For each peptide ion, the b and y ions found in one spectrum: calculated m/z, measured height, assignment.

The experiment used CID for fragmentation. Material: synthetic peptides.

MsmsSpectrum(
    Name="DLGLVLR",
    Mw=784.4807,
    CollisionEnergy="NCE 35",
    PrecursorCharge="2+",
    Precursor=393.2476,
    productMz=[557.377, 387.271, 229.118, 288.203, 286.140, 500.355, 498.292, 175.119, 335.734, 399.224, 611.376, 250.681],
    rel_int=[999, 470, 270, 180, 140, 130, 70, 60, 40, 30, 30, 10],
    ann=["y5", "y3", "b2", "y2", "b3", "y4", "b5", "y1", "y6 2+", "b4", "b6", "y4 2+"]
)

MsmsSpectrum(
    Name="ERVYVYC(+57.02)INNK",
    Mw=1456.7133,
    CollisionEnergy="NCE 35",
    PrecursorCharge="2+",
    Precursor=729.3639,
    productMz=[664.843, 647.351, 810.414, 1083.529, 1197.572, 811.377, 970.445, 648.313, 1311.615, 375.199, 548.283, 1172.577, 656.311, 910.445, 261.156, 488.283, 586.792, 1073.508, 286.151, 324.179, 385.219, 485.726, 599.290, 542.268, 324.660, 1328.678, 405.711, 406.192, 537.258],
    rel_int=[999, 739, 729, 729, 589, 529, 500, 390, 280, 230, 210, 170, 160, 140, 110, 110, 110, 110, 70, 70, 60, 50, 40, 30, 20, 20, 10, 10, 10],
    ann=["y10 2+", "b5", "b6", "b8", "b9", "y6", "b7", "y5", "b10", "y3", "b4", "y9", "b10 2+", "y7", "y2", "y4", "y9 2+", "y8", "b2", "b5 2+", "b3", "b7 2+", "b9 2+", "b8 2+", "y5 2+", "y10", "b6 2+", "y6 2+", "y8 2+"]
)

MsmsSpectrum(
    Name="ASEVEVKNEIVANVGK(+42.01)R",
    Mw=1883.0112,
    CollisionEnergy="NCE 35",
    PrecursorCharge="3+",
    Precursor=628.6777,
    productMz=[741.894, 402.246, 599.819, 615.357, 692.359, 550.285, 686.394, 785.463, 855.457, 501.314, 493.743, 749.423, 770.404, 345.224, 743.393, 986.479, 1099.563, 571.320, 857.436, 516.230, 684.902, 393.235, 514.298, 343.701, 387.187, 635.367, 372.200, 1198.631, 449.777, 201.627, 1027.589, 288.119, 429.222, 863.478, 898.547],
    rel_int=[999, 959, 659, 579, 470, 360, 340, 320, 220, 200, 160, 150, 150, 140, 140, 140, 130, 110, 110, 100, 80, 70, 70, 60, 60, 60, 50, 50, 40, 30, 30, 20, 20, 20, 10],
    ann=["b14 2+", "y3", "b11 2+", "y5", "b13 2+", "b10 2+", "y6", "y7", "b16 2+", "y4", "b9 2+", "y13 2+", "b15 2+", "y2", "b7", "b9", "b10", "y10 2+", "b8", "b5", "y12 2+", "y7 2+", "y9 2+", "y6 2+", "b4", "y11 2+", "b7 2+", "b11", "y8 2+", "y3 2+", "y9", "b3", "b8 2+", "y15 2+", "y8"]
)

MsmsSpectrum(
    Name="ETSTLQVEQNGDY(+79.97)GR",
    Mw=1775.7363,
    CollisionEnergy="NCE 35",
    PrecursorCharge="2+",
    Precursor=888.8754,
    productMz=[1018.363, 1117.431, 824.354, 761.261, 647.219, 773.830, 1245.490, 759.388, 475.170, 730.314, 1130.532, 679.790, 1016.490, 1358.574, 532.261, 590.197, 660.320, 623.248, 1545.610, 1302.581, 1187.554, 1459.621, 1546.653, 419.177, 445.164, 559.219, 318.130, 509.685, 1602.632],
    rel_int=[999, 919, 859, 519, 470, 270, 240, 220, 180, 170, 150, 140, 140, 120, 100, 100, 100, 70, 70, 50, 30, 30, 30, 20, 20, 20, 10, 10, 10],
    ann=["y8", "y9", "y14 2+", "y6", "y5", "y13 2+", "y10", "b7", "y3", "y12 2+", "b10", "y11 2+", "b9", "y11", "b5", "y4", "b6", "y10 2+", "b13", "b12", "b11", "y12", "y13", "b4", "y7 2+", "y9 2+", "b3", "y8 2+", "b14"]
)

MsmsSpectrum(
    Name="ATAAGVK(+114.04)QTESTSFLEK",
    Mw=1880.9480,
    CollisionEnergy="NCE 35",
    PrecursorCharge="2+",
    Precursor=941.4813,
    productMz=[1411.706, 819.920, 1169.568, 1041.510, 811.420, 536.308, 855.439, 784.402, 706.357, 1567.796, 713.394, 623.340, 1158.575, 724.388, 841.453, 1071.543, 1493.723, 1606.807, 389.239, 905.963, 755.891, 471.256, 1259.623, 1510.775, 1346.655, 372.188, 868.429, 1735.850, 276.155, 471.754, 747.365, 315.166, 630.315, 1638.833, 579.791, 421.230, 521.259, 585.288, 803.907],
    rel_int=[999, 879, 809, 769, 699, 559, 470, 430, 360, 320, 310, 300, 250, 220, 220, 200, 190, 180, 170, 160, 120, 110, 110, 100, 80, 60, 60, 60, 50, 50, 50, 30, 30, 30, 20, 10, 10, 10, 10],
    ann=["y11", "y14 2+", "y10", "y9", "y7", "y4", "y15 2+", "y13 2+", "y11 2+", "y13", "b7", "y5", "b11", "y6", "b8", "b10", "b14", "b15", "y3", "y16 2+", "y12 2+", "b6", "b12", "y12", "b13", "b5", "b16 2+", "b16", "y2", "b9 2+", "b14 2+", "b4", "b12 2+", "y14", "b11 2+", "b8 2+", "y9 2+", "y10 2+", "b15 2+"]
)

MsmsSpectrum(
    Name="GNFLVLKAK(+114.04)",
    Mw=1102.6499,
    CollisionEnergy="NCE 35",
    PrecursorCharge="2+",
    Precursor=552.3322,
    productMz=[573.372, 672.440, 460.288, 531.293, 319.140, 785.524, 332.193, 432.224, 644.377, 843.509, 261.156, 466.800, 386.739, 772.472, 523.821, 172.072, 932.593],
    rel_int=[999, 739, 509, 480, 300, 280, 250, 250, 210, 210, 170, 140, 80, 80, 60, 40, 30],
    ann=["y4", "y5", "y3", "b5", "b3", "y6", "y2", "b4", "b6", "b8", "y1", "y7 2+", "b7 2+", "b7", "y8 2+", "b2", "y7"]
)

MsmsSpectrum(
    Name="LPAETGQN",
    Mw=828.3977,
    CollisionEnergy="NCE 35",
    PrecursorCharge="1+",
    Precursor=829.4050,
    productMz=[697.352, 716.321, 411.224, 512.271, 419.188, 569.293, 548.231, 619.268, 261.119, 318.141],
    rel_int=[999, 380, 300, 290, 170, 130, 70, 60, 20, 20],
    ann=["b7", "y7", "b4", "b5", "y4", "b6", "y5", "y6", "y2", "y3"]
)

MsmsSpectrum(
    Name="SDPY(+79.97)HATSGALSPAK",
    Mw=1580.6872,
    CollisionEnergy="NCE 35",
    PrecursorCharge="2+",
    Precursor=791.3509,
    productMz=[690.321, 1039.553, 751.245, 730.409, 831.457, 902.494, 402.235, 1180.467, 315.203, 643.377, 680.208, 1267.499, 747.835, 1067.383, 515.319, 520.280, 543.149, 586.356, 641.795, 852.292, 682.780, 718.298, 939.324, 1435.589],
    rel_int=[999, 100, 90, 80, 80, 80, 70, 70, 60, 50, 50, 40, 30, 30, 20, 20, 20, 20, 20, 20, 10, 10, 10, 10],
    ann=["y13 2+", "y11", "b6", "y8", "y9", "y10", "y4", "b11", "y3", "y7", "b5", "b12", "y14 2+", "b10", "y5", "y11 2+", "b4", "y6", "y12 2+", "b7", "b13 2+", "b14 2+", "b8", "b14"]
)

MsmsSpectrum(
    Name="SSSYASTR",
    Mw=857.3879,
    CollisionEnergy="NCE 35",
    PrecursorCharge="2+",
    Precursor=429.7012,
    productMz=[684.284, 342.669, 363.199, 597.299, 175.071, 496.204, 386.185, 434.236, 276.167, 262.103, 583.236],
    rel_int=[999, 500, 425, 375, 350, 175, 150, 150, 100, 75, 75],
    ann=["b7", "y6 2+", "y3", "y5", "b2", "b5", "y7 2+", "y4", "y2", "b3", "b6"]
)

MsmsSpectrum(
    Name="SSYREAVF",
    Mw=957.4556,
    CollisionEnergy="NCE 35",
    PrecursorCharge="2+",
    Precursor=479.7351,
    productMz=[793.384, 166.086, 397.196, 694.315, 265.155, 784.399, 347.661, 494.236, 175.071, 465.234, 621.336, 623.278, 338.135],
    rel_int=[999, 400, 240, 200, 100, 60, 30, 30, 20, 20, 20, 20, 10],
    ann=["b7", "y1", "b7 2+", "b6", "y2", "y6", "b6 2+", "b4", "b2", "y4", "y5", "b5", "b3"]
)

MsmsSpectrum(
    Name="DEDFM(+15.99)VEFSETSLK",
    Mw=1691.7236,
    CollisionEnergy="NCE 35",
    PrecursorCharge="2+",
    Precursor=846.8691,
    productMz=[940.462, 1039.531, 811.420, 664.351, 753.276, 1186.566, 1029.387, 654.208, 882.319, 724.834, 360.104, 1333.634, 448.277, 577.319, 667.321, 1116.419, 1448.661, 507.172, 1245.462, 1346.509, 347.229, 1546.625, 593.787, 789.356, 1433.541, 245.077],
    rel_int=[999, 599, 579, 509, 500, 440, 270, 240, 240, 150, 140, 130, 120, 120, 120, 100, 90, 80, 80, 80, 70, 50, 30, 20, 20, 10],
    ann=["y8", "y9", "y7", "y6", "b6", "y10", "b8", "b5", "b7", "y12 2+", "b3", "y11", "y4", "y5", "y11 2+", "b9", "y12", "b4", "b10", "b11", "y3", "b13", "y10 2+", "y13 2+", "b12", "b2"]
)